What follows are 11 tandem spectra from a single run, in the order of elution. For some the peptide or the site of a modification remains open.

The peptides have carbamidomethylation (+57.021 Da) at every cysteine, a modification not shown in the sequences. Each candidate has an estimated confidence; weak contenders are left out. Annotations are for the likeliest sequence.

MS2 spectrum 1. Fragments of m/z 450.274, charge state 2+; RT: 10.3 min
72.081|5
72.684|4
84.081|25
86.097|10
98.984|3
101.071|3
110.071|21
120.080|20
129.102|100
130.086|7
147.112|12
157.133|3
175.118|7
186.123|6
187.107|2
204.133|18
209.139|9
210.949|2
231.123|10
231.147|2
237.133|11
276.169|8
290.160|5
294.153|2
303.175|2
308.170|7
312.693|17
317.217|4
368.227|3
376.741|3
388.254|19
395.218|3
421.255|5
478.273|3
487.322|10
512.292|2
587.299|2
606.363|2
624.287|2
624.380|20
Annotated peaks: 147.112 -> y1 +K, 204.133 -> y2 +G, 317.217 -> y3 +L, 388.254 -> y4 +A, 487.322 -> y5 +V, 624.380 -> y6 +H, 312.693 -> y6²⁺, 376.741 -> y7²⁺ +K, 276.169 -> b2 +FK, 512.292 -> b4 +HV, 129.102 -> y1-H2O, 130.086 -> y1-NH3, 186.123 -> y2-H2O, 187.107 -> y2-NH3, 368.227 -> y7-NH3²⁺, 395.218 -> b3-H2O, 209.139 -> internal HV-CO, 237.133 -> internal HV, 308.170 -> internal HVA, 421.255 -> internal HVAL, 72.081 -> imm V, 84.081 -> imm K-NH3, 86.097 -> imm L/I, 110.071 -> imm H, 120.080 -> imm F
ID: FKHVALGK (99%)
Formula: C43H70N12O9
Calculated mass: 898.5389 Da
Explained intensity: 87%
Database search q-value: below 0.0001
Source protein: Dihydrolipoyl dehydrogenase (lpd, A0A0K2GBB3)

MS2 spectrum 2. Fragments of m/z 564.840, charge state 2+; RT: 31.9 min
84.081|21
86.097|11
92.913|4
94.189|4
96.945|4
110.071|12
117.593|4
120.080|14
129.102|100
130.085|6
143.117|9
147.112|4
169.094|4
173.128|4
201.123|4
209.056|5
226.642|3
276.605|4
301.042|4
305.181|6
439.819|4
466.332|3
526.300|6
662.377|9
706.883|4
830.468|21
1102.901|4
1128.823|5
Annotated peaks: 147.112 -> y1 +K, 305.181 -> y3 +SA, 662.377 -> y6 +PLF, 830.468 -> y8 +PA, 129.102 -> y1-H2O, 130.085 -> y1-NH3, 201.123 -> y2-NH3, 143.117 -> a2, 526.300 -> internal PAPLF, 84.081 -> imm K-NH3, 86.097 -> imm L/I, 120.080 -> imm F
ID: GIKPAPLFSAK (90%)
Formula: C54H89N13O13
Calculated mass: 1127.6703 Da
Explained intensity: 75%
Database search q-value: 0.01
Source protein: Uncharacterized protein (NITMOv2_1264, A0A0K2GAR3)

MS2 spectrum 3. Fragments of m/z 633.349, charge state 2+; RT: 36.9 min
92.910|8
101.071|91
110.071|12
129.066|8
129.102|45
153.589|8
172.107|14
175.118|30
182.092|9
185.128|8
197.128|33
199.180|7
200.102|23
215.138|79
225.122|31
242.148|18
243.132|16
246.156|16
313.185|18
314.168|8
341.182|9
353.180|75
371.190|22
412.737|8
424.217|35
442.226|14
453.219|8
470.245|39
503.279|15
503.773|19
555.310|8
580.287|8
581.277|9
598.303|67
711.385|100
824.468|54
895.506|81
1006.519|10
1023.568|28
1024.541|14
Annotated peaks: 175.118 -> y1 +R, 246.156 -> y2 +A, 470.245 -> y4 +SH, 598.303 -> y5 +Q, 711.385 -> y6 +L, 824.468 -> y7 +L, 412.737 -> y7²⁺, 895.506 -> y8 +A, 1023.568 -> y9 +Q, 243.132 -> b2 +EL, 371.190 -> b3 +Q, 442.226 -> b4 +A, 555.310 -> b5 +L, 453.219 -> y4-NH3, 580.287 -> y5-H2O, 581.277 -> y5-NH3, 503.279 -> y9-H2O²⁺, 503.773 -> y9-NH3²⁺, 225.122 -> b2-H2O, 353.180 -> b3-H2O, 424.217 -> b4-H2O, 215.138 -> a2, 172.107 -> internal QA-CO, 185.128 -> internal AL, 200.102 -> internal QA, 242.148 -> internal LQ, 313.185 -> internal LQA, 101.071 -> imm Q, 110.071 -> imm H
ID: ELQALLQSHAR (99%)
Formula: C54H92N18O17
Calculated mass: 1264.6888 Da
Explained intensity: 86%
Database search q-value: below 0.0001
Source protein: Pentapeptide repeat protein (NITMOv2_3836, A0A0K2GGY8)

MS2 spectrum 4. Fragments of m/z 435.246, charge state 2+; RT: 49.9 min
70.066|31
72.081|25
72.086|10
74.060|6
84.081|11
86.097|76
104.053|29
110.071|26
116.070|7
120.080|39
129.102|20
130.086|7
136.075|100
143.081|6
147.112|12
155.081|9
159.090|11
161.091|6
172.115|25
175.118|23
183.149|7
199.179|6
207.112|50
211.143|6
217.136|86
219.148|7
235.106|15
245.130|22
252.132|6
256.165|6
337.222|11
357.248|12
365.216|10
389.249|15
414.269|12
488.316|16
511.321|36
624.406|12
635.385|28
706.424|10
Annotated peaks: 175.118 -> y1 +R, 389.249 -> y3 +TL, 488.316 -> y4 +V, 635.385 -> y5 +F, 706.424 -> y6 +A, 235.106 -> b2 +YA, 207.112 -> a2, 72.081 -> imm V, 74.060 -> imm T, 86.097 -> imm L/I, 120.080 -> imm F, 136.075 -> imm Y
ID: YAFVTLR (99%)
Formula: C42H64N10O10
Calculated mass: 868.4807 Da
Explained intensity: 47%
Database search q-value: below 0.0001
Source protein: YncE family protein (NITMOv2_4499, A0A0K2GIT7)

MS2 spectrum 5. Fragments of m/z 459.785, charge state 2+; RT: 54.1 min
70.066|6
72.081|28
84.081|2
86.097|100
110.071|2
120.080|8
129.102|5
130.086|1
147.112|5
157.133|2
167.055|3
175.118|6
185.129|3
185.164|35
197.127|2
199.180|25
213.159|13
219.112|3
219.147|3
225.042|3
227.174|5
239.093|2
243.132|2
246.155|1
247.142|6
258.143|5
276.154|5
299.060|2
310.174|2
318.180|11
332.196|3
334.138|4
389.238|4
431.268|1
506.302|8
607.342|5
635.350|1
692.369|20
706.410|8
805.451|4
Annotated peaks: 147.112 -> y1 +K, 276.154 -> y2 +E, 389.238 -> y3 +L, 607.342 -> y5 +FA, 706.410 -> y6 +V, 213.159 -> b2 +VI, 129.102 -> y1-H2O, 130.086 -> y1-NH3, 258.143 -> y2-H2O, 185.164 -> a2, 157.133 -> internal AL-CO, 185.129 -> internal AL, 219.112 -> internal FA, 219.147 -> internal VF-CO, 243.132 -> internal LE, 247.142 -> internal VF, 318.180 -> internal VFA, 332.196 -> internal FAL, 72.081 -> imm V, 84.081 -> imm K-NH3, 86.097 -> imm L/I, 120.080 -> imm F
ID: VIVFALEK (99%)
Formula: C45H75N9O11
Calculated mass: 917.5586 Da
Explained intensity: 72%
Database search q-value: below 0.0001
Source protein: Na+-translocating membrane potential-generating system MpsC domain-containing protein (NITMOv2_4852, A0A0K2GJU0)

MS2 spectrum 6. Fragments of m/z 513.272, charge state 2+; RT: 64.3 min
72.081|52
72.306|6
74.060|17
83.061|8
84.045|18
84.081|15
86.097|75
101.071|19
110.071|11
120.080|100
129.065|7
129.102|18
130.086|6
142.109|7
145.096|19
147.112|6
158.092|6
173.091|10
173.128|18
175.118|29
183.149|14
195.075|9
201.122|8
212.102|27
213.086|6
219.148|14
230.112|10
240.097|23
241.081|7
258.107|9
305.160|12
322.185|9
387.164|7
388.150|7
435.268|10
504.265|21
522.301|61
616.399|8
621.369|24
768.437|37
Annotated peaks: 175.118 -> y1 +R, 322.185 -> y2 +F, 435.268 -> y3 +L, 522.301 -> y4 +S, 621.369 -> y5 +V, 768.437 -> y6 +F, 258.107 -> b2 +QE, 158.092 -> y1-NH3, 305.160 -> y2-NH3, 240.097 -> b2-H2O, 241.081 -> b2-NH3, 387.164 -> b3-H2O, 388.150 -> b3-NH3, 101.071 -> a1, 230.112 -> a2, 504.265 -> p-H2O²⁺, 173.128 -> internal SL-CO, 201.122 -> internal SL, 72.081 -> imm V, 84.045 -> imm E-H2O, 86.097 -> imm L/I, 120.080 -> imm F
ID: QEFVSLFR (99%)
Formula: C48H72N12O13
Calculated mass: 1024.5342 Da
Explained intensity: 73%
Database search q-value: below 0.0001
Source protein: Putative ABC transporter, auxiliary component, ATP-dependent toluene efflux transporter (NITMOv2_0724, A0A0K2G898)

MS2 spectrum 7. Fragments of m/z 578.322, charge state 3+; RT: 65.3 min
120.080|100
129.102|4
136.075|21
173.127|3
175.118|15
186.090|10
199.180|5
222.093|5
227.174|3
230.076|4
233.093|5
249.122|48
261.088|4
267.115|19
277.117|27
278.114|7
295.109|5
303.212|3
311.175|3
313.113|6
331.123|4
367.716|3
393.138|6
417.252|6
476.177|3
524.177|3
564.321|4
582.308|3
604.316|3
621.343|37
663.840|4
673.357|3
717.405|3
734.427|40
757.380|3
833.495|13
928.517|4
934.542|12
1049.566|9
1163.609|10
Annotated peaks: 417.252 -> y4, 757.380 -> b7, 129.102 -> y1-H2O, 313.113 -> internal TND-H2O, 331.123 -> internal TND, 120.080 -> imm F
ID: ATNDKQVIFSLVNVGK (60%); other (40%)

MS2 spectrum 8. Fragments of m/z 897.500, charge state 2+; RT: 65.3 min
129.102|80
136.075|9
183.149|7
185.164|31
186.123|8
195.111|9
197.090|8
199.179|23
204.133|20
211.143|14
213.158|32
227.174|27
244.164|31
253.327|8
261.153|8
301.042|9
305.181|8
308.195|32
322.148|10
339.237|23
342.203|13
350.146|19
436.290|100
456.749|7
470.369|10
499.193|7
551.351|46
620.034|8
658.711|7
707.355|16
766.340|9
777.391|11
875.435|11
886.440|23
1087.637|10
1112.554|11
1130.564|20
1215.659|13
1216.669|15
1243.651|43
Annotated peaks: 244.164 -> y2 +KP, 551.351 -> y5 +PPL, 1087.637 -> y11, 227.174 -> b2 +LL, 707.355 -> b6, 875.435 -> b8 +PA, 1130.564 -> b11 +PSA, 1243.651 -> b12 +L, 339.237 -> y3-H2O, 436.290 -> y4-H2O, 1112.554 -> b11-H2O, 199.179 -> a2, 308.195 -> internal LPP, 350.146 -> internal PDH
ID: LLMPDHPAPSALPPLKP (90%)
Formula: C84H136N20O21S
Calculated mass: 1792.9910 Da
Explained intensity: 52%
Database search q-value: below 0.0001
Source protein: Ferredoxin, 2Fe-2S (NITMOv2_1137, A0A0K2G9D9)

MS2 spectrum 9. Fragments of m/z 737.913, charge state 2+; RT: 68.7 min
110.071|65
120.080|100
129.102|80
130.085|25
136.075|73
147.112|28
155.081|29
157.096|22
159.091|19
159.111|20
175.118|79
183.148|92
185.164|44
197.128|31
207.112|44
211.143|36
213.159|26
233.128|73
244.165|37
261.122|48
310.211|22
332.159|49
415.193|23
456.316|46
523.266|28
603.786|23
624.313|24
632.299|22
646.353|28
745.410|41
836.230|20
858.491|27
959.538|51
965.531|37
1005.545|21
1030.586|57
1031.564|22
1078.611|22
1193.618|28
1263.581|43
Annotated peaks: 175.118 -> y1 +R, 646.353 -> y5, 745.410 -> y6 +V, 858.491 -> y7 +L, 959.538 -> y8 +T, 1030.586 -> y9 +A, 1193.618 -> y10 +Y, 332.159 -> internal APY, 136.075 -> imm Y
ID: LAPYATLVLQTER (99%)
Formula: C67H111N17O20
Calculated mass: 1473.8191 Da
Explained intensity: 27%
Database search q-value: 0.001
Source protein: PAS domain S-box protein (NITMOv2_1448, A0A0K2GAA4)

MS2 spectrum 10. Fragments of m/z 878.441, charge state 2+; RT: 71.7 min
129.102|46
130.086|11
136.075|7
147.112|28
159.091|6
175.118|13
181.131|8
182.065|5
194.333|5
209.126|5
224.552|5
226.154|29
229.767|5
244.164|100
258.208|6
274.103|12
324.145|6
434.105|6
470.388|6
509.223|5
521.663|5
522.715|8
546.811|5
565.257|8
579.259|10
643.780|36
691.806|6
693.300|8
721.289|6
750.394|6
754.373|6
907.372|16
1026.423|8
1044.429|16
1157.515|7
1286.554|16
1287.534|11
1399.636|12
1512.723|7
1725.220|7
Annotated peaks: 147.112 -> y1 +K, 244.164 -> y2 +P, 274.103 -> b3 +TGD, 721.289 -> b6 +FYH, 907.372 -> b7 +W, 1044.429 -> b8 +H, 522.715 -> b8²⁺, 1157.515 -> b9 +L, 579.259 -> b9²⁺, 1286.554 -> b10 +E, 643.780 -> b10²⁺, 1399.636 -> b11 +I, 1512.723 -> b12 +I, 129.102 -> y1-H2O, 130.086 -> y1-NH3, 226.154 -> y2-H2O, 1026.423 -> b8-H2O, 693.300 -> a6, 324.145 -> internal HW, 136.075 -> imm Y, 159.091 -> imm W
ID: TGDFYHWHLEIIPK (99%)
Formula: C85H118N20O21
Calculated mass: 1754.8780 Da
Explained intensity: 76%
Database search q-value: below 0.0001
Source protein: Galactose-1-phosphate uridylyltransferase (galT, A0A0K2GGP8)

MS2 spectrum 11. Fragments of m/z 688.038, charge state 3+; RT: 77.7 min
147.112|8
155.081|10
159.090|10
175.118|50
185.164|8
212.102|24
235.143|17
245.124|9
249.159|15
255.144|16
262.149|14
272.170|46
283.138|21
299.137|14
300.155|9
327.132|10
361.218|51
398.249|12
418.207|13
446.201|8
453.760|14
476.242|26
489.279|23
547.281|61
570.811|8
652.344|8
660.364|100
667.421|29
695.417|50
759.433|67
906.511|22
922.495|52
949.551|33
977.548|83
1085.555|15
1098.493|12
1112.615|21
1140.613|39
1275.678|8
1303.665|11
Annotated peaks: 175.118 -> y1 +R, 262.149 -> y2 +S, 361.218 -> y3 +V, 476.242 -> y4 +D, 547.281 -> y5 +A, 660.364 -> y6 +L, 759.433 -> y7 +V, 922.495 -> y8 +Y, 1085.555 -> y9 +Y, 398.249 -> b4, 695.417 -> b7 +PSI, 906.511 -> b10 +PGG, 453.760 -> b10²⁺, 977.548 -> b11 +A, 489.279 -> b11²⁺, 1140.613 -> b12 +Y, 570.811 -> b12²⁺, 1303.665 -> b13 +Y, 652.344 -> b13²⁺, 245.124 -> y2-NH3, 667.421 -> a7, 949.551 -> a11, 1112.615 -> a12, 1275.678 -> a13, 155.081 -> internal PG, 212.102 -> internal PGG, 283.138 -> internal PGGA, 299.137 -> internal YY-CO, 300.155 -> internal LAD, 327.132 -> internal YY, 446.201 -> internal PGGAY
ID: AGLRPSIPGGAYYVLADVSR (99%)
Formula: C93H148N26O27
Calculated mass: 2061.1007 Da
Explained intensity: 86%
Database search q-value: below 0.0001
Source protein: Aminotransferase (NITMOv2_4823, A0A0K2GJS5)

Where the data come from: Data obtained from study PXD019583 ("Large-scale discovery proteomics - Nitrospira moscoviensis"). The specimen is from Nitrospira moscoviensis. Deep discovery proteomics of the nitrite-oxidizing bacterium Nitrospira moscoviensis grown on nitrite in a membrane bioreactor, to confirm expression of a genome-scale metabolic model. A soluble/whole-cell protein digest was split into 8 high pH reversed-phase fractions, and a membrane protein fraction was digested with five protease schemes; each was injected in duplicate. Experimental condition: run type: fraction series; strain: M-1; genome: NZ_CP011801.1; material: cells; medium: NOB mineral salts medium with nitrite; setting: membrane bioreactor, steady state; extract: soluble protein fraction, high pH reversed-phase fractionated; fraction: high pH fraction 6. Digest: trypsin. Analysis was carried out on Q Exactive.